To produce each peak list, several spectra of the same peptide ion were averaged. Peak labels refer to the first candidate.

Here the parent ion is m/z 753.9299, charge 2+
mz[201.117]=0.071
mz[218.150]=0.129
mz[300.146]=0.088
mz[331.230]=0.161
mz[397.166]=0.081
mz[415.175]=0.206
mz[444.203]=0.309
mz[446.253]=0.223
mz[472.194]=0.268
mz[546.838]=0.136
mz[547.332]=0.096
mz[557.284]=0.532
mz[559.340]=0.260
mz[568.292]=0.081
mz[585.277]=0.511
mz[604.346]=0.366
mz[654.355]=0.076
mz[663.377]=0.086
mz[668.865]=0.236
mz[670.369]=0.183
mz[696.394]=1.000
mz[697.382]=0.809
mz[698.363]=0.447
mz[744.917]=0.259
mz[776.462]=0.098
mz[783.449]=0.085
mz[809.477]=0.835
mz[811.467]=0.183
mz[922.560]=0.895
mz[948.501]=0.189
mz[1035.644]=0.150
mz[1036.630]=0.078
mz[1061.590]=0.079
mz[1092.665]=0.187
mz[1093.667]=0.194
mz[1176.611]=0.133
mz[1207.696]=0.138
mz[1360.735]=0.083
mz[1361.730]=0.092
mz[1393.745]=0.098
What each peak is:
  201.117 y2-NH3+
  218.150 y2+
  300.146 b3+
  331.230 y3+
  397.166 b4-H2O+
  415.175 b4+
  444.203 a5+
  446.253 y4+
  472.194 b5+
  546.838 y10++
  547.332 y10++ isotope
  557.284 a6+
  559.340 y5+
  585.277 b6+
  604.346 y11++
  668.865 y12++
  670.369 a7+
  696.394 y6+
  697.382 y13++
  698.363 b7+
  744.917 p-H2O++
  783.449 a8+
  809.477 y7+
  811.467 b8+
  922.560 y8+
  948.501 b9+
  1035.644 y9+
  1036.630 y9+ isotope
  1061.590 b10+
  1092.665 y10+
  1093.667 y10+ isotope
  1176.611 b11+
  1207.696 y11+
  1360.735 b13+
  1361.730 b13+ isotope
  1393.745 y13+
Proposed peptide: LGEDGILLHIDLAK, probability 99%
Molecular formula: C68H115N17O21
Intensity explained: 97%
Bond coverage: 13 of 13
Stretches of unproven order: none

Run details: Material from Zea mays was analysed. Precursor fragmentation: CID.